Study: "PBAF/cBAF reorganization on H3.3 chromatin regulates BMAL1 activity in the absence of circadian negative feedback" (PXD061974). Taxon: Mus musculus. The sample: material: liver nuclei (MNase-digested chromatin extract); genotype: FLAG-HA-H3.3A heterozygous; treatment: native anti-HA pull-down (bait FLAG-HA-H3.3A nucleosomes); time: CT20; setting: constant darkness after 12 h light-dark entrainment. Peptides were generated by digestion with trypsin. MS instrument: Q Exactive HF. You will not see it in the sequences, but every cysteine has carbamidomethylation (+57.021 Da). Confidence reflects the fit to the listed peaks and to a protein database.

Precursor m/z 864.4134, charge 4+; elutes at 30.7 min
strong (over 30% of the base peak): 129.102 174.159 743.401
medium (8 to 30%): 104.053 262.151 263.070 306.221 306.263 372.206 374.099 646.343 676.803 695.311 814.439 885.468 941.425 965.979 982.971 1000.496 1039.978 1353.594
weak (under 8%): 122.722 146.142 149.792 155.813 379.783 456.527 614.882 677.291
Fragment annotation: 104.053 [imm. M], 262.151 [y2], 372.206 [y7^2+], 646.343 [y6], 743.401 [y7], 814.439 [y8], 885.468 [y9], 1000.496 [y10]
Leading candidate: KNHEEEMLALRGQTGGDVNVEM(+15.99)DAAPGVDLSR [30%] / KNHEEEM(+15.99)LALRGQTGGDVNVEMDAAPGVDLSR [25%]
The doubt is over which residue is modified.
Measured neutral mass: 3453.624 Da